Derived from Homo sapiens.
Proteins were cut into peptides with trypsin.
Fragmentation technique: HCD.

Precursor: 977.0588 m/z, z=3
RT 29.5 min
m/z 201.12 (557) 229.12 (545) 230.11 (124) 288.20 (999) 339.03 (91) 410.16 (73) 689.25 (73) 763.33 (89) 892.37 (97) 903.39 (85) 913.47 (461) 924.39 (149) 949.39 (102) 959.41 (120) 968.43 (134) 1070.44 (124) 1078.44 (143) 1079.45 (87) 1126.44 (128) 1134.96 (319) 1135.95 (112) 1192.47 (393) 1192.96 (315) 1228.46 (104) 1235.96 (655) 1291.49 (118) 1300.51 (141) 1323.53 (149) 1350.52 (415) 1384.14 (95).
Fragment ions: 288.20 y2 +LR | 763.33 y6 | 892.37 y7 +E | 1078.44 y9 +GE | 1192.47 y10 +N | 1323.53 y11 +M | 1070.44 y18^2 | 1134.96 y19^2 +E | 1235.96 y21^2 +SD | 1350.52 y23^2 +TQ | 229.12 b2 +VE | 1126.44 y19-NH3^2 | 1291.49 y22-NH3^2 | 201.12 a2
Interpretation: VETQSDEENGRAC(+57.02)EMNGEEC(+57.02)AEDLR via the M+1 peak, 90%
Calculated mass: 2927.1604 Da
Cleavages seen: 10 of 24
Protein: DNA-binding protein Ikaros (IKZF1, Q13422)
Protein positions: 59-83
Organism: Homo sapiens
Precursor neutral mass: 2928.155 Da (M+1 peak)
Stretches of unproven order: V1-E2, T3-Q4, S5-D6, E8-E14, G17-E18, C20-D23, L24-R25